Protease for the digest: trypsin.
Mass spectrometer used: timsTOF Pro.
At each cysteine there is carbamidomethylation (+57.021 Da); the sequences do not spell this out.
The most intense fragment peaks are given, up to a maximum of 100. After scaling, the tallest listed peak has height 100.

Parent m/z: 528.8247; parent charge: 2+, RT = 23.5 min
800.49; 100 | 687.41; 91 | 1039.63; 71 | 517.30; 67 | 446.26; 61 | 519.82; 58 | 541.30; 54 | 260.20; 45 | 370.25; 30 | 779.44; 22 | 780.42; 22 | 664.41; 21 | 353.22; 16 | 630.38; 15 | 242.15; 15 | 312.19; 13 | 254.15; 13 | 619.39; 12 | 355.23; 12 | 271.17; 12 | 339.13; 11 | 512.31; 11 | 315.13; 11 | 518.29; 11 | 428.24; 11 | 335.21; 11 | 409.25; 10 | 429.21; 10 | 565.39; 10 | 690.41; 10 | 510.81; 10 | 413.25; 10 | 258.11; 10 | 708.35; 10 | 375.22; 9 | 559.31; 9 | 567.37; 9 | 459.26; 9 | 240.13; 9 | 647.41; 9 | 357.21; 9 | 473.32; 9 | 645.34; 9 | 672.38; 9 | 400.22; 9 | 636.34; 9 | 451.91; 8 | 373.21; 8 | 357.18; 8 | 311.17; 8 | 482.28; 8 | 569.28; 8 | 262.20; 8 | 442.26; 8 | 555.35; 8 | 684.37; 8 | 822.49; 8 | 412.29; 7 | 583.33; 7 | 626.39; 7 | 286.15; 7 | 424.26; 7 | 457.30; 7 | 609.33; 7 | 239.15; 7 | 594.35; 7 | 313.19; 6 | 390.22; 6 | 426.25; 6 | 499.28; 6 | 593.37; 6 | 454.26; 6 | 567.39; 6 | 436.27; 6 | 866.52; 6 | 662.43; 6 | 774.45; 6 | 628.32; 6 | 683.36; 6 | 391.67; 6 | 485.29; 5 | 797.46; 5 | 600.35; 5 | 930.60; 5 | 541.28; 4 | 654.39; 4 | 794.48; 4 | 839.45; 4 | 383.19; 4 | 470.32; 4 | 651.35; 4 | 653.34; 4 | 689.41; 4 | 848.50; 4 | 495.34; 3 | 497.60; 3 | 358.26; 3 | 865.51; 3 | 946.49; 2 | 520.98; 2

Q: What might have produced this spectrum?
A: QKLGLAADLK (prob. 99%)

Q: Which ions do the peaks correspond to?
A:
  800.49 y8
  687.41 y7
  517.30 y5
  446.26 y4
  519.82 precursor-H2O^2
  260.20 y2
  370.25 b3
  779.44 b8-H2O
  780.42 b8-NH3
  664.41 b7-H2O
  353.22 b3-NH3
  630.38 y6
  355.23 internal LGLA
  258.11 internal AAD
  375.22 y3
  240.13 b2-NH3
  357.21 y3-H2O
  239.15 b2-H2O
  313.19 internal GLAA
  390.22 b8-H2O^2
  499.28 y5-H2O
  797.46 b8